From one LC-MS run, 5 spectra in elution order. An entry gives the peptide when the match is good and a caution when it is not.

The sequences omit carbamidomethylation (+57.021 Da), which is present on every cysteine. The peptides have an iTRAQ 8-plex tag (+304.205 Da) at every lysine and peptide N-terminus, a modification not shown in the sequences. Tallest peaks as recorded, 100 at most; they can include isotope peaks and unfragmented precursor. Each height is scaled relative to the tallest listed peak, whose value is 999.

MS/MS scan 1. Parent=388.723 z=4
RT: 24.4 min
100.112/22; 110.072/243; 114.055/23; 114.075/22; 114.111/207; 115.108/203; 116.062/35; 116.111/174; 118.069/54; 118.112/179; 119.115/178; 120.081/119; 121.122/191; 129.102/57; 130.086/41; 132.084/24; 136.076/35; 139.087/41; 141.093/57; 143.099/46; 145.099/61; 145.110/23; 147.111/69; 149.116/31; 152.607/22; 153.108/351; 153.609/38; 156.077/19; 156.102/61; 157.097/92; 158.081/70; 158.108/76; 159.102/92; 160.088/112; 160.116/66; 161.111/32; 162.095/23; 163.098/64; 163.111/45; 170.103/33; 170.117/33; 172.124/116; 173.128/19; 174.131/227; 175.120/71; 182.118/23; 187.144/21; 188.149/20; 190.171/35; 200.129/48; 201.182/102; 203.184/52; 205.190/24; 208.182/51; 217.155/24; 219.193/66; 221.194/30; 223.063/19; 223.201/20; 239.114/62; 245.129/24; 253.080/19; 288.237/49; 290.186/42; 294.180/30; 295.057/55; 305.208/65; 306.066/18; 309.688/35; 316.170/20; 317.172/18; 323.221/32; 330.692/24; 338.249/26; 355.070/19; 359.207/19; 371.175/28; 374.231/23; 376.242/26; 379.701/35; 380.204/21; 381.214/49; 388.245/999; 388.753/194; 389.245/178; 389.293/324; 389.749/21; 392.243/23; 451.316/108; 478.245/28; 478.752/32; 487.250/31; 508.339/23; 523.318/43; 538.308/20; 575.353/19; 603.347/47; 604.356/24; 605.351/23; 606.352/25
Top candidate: AFHTPDAGK
P(correct): 85%
Share of listed intensity explained: 25%
Protein: Hcy-binding domain-containing protein (C7M84_014431, A0A3R7M573)
Measured neutral mass: 1550.863 Da
Specificity: one end was not made by the enzyme
What each peak is:
110.072,imm. H
114.111,tag reporter
115.108,tag reporter
121.122,tag reporter
118.112,tag reporter
119.115,tag reporter
116.111,tag reporter
451.316,y1+
305.208,cleaved tag
381.214,b4++
523.318,b2+
290.186,y3++
487.250,b6++
478.245,b6-H2O++
376.242,b1+
330.692,b3++
508.339,y2+

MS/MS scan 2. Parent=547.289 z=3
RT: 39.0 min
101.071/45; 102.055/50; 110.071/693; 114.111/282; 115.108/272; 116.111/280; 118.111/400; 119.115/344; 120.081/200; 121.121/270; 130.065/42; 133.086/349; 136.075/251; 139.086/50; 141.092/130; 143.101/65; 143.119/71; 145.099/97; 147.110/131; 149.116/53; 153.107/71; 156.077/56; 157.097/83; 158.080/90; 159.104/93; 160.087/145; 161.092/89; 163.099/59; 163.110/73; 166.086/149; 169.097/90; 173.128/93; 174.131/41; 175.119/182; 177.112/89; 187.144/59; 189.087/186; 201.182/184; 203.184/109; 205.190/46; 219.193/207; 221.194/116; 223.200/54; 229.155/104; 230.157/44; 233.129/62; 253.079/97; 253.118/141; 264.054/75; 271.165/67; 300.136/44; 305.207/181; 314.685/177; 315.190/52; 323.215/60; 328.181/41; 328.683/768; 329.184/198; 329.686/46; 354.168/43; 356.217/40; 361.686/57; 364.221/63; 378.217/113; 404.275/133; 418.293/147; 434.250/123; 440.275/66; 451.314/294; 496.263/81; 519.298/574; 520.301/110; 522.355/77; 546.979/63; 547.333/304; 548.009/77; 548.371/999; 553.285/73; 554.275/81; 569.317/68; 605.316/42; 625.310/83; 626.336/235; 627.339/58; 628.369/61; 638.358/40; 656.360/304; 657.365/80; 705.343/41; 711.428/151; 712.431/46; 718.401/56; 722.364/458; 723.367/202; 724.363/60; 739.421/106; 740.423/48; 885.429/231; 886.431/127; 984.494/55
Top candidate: VDHVYPAMFTR
P(correct): 99%
Share of listed intensity explained: 46%
Protein: Putative vanin-like protein 1 (C7M84_010295, A0A3R7Q8P6)
Measured neutral mass: 1638.845 Da
Specificity: one end was not made by the enzyme
What each peak is:
328.683,b3++
110.071,imm. H
519.298,b2+
722.364,y6+
118.111,tag reporter
119.115,tag reporter
656.360,b3+
114.111,tag reporter
116.111,tag reporter
115.108,tag reporter
121.121,tag reporter
136.075,imm. Y
885.429,y7+
723.367,y6+ isotope
329.184,b3++ isotope
175.119,y1+
404.275,b1+
886.431,y7+ isotope
378.217,b4++
520.301,b2+ isotope
625.310,y5+
554.275,y4+
657.365,b3+ isotope
628.369,a3+
361.686,y6++
984.494,y8+
329.686,b3++ 2nd isotope
300.136,int(PAM)
705.343,y6-NH3+
638.358,b3-H2O+

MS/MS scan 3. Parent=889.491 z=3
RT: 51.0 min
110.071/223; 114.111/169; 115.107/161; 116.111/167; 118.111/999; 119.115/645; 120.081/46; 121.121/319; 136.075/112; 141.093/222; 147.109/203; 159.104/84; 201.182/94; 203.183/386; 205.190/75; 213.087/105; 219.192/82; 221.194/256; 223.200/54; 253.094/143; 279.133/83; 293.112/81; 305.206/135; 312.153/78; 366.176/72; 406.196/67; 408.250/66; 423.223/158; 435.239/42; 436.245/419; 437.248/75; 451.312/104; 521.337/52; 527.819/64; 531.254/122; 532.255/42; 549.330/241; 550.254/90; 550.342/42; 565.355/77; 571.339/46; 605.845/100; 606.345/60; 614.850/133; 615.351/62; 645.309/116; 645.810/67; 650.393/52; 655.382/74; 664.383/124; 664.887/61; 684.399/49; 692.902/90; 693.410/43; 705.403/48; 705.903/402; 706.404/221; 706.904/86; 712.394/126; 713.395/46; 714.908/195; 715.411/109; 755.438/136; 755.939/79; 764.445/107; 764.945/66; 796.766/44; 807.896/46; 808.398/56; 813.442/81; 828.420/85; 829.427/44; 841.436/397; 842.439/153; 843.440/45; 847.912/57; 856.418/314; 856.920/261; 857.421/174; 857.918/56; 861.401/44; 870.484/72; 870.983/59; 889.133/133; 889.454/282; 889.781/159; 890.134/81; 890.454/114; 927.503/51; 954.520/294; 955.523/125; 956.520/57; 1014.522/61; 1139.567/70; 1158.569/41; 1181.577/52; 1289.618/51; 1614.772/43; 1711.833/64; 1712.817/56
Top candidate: KSTESSVTVPDVPSIHDLF
P(correct): 99%
Share of listed intensity explained: 42%
Measured neutral mass: 2665.451 Da
Specificity: one end was not made by the enzyme
What each peak is:
118.111,tag reporter
119.115,tag reporter
705.903,b8-H2O++
121.121,tag reporter
110.071,imm. H
706.404,b8-H2O++ isotope
714.908,b8++
114.111,tag reporter
116.111,tag reporter
115.107,tag reporter
755.438,b9-H2O++
614.850,b6++
664.383,b7++
531.254,y4+
715.411,b8++ isotope
764.445,b9++
605.845,b6-H2O++
706.904,b8-H2O++ 2nd isotope
828.420,y7+
755.939,b9-H2O++ isotope
312.153,int(VPD)
655.382,b7-H2O++
366.176,int(IHD)
870.484,b11++
1139.567,y10+
764.945,b9++ isotope
527.819,b4++
615.351,b6++ isotope
664.887,b7++ isotope
606.345,b6-H2O++ isotope
870.983,b11++ isotope
571.339,b5++
829.427,y7+ isotope
532.255,y4+ isotope

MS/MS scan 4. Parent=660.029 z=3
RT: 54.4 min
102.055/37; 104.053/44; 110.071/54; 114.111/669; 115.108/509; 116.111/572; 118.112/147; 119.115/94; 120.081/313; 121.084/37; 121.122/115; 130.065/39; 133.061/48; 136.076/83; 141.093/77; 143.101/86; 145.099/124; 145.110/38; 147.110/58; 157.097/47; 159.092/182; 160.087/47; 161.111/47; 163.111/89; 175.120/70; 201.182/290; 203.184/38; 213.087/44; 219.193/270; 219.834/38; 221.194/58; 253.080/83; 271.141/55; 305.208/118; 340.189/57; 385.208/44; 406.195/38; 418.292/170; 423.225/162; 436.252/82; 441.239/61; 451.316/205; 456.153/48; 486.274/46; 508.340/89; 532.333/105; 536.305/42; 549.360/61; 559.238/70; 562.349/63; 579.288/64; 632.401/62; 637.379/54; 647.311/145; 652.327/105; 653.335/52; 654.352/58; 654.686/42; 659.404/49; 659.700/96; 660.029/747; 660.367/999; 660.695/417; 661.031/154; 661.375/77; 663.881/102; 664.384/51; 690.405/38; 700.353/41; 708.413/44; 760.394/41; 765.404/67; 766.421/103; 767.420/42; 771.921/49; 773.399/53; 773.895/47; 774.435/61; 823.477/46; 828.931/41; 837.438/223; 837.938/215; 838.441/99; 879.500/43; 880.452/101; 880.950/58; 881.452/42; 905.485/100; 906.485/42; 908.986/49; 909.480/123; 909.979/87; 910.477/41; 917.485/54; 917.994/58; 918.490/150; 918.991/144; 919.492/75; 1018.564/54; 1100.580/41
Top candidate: MTDLLEQIEQK and a sodium ion in place of a proton (+21.982 Da), position not fixed by the fragments
P(correct): 40%
Measured neutral mass: 1977.065 Da
What each peak is:
660.367,p+++ isotope
660.029,p+++
114.111,tag reporter
116.111,tag reporter
115.108,tag reporter
660.695,p+++ 2nd isotope
451.316,y1+
661.031,p+++ 3rd isotope
118.112,tag reporter
121.122,tag reporter
652.327,b3+
663.881,y8++
119.115,tag reporter
436.252,b1+
765.404,b4+
562.349,y2-NH3+
654.352,p-NH3+++
653.335,b3+ isotope
664.384,y8++ isotope
771.921,y10++
486.274,y5++
104.053,imm. M
654.686,p-NH3+++ isotope
1100.580,y6+
102.055,imm. E

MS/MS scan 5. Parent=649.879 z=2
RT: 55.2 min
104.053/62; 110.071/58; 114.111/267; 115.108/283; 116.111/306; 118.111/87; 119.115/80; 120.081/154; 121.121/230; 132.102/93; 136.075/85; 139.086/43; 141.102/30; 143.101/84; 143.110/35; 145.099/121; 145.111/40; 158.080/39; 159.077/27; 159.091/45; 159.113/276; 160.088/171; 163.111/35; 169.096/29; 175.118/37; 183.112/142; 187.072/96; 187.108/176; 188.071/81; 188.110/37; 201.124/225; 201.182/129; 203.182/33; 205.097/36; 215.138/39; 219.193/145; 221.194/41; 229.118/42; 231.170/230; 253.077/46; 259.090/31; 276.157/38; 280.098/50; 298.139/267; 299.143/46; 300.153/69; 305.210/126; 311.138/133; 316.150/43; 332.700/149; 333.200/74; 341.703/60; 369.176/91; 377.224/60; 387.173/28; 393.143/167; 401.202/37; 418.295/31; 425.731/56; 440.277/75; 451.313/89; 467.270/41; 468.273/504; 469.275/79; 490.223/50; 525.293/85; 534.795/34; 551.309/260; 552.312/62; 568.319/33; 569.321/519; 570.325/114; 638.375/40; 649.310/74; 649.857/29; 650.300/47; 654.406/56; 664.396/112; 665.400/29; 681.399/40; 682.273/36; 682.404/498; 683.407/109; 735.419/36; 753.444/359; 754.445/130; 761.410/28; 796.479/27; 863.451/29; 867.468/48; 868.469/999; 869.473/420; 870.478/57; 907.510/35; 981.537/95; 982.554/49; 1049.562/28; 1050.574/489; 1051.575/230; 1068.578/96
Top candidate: YTIADISVL
P(correct): 99%
Share of listed intensity explained: 71%
Protein: Glutathione S-transferase 1 (C7M84_002251, A0A3R7PW98)
Measured neutral mass: 1297.743 Da
Specificity: one end was not made by the enzyme
What each peak is:
868.469,b5+
569.321,b2+
468.273,b1+
682.404,b3+
1050.574,b7-H2O+
869.473,b5+ isotope
753.444,b4+
116.111,tag reporter
115.108,tag reporter
159.113,int(SV-CO)
114.111,tag reporter
298.139,int(DIS-H2O)
551.309,b2-H2O+
1051.575,b7-H2O+ isotope
231.170,y2+
121.121,tag reporter
201.124,int(IS)
187.108,int(SV)
183.112,int(IS-H2O)
754.445,b4+ isotope
305.210,cleaved tag
570.325,b2+ isotope
664.396,b3-H2O+
683.407,b3+ isotope
187.072,int(AD)
1068.578,b7+
132.102,y1+
118.111,tag reporter
136.075,imm. Y
119.115,tag reporter
469.275,b1+ isotope
440.277,a1+
300.153,int(IAD)
552.312,b2-H2O+ isotope
870.478,b5+ 2nd isotope
654.406,a3+
299.143,int(DIS-H2O) isotope
316.150,int(DIS)
229.118,int(DI)
215.138,int(TI)
188.110,int(SV) isotope
401.202,int(TIAD)
169.096,int(SV-H2O)
665.400,b3-H2O+ isotope
159.077,int(AD-CO)

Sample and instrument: This one is from Penaeus vannamei. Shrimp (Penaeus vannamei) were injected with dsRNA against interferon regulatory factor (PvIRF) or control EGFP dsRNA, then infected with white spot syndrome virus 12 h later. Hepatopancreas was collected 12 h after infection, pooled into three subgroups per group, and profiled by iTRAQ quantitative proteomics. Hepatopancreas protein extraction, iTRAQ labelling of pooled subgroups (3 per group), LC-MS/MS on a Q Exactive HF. The digest was prepared with trypsin. Instrument used: Q Exactive HF.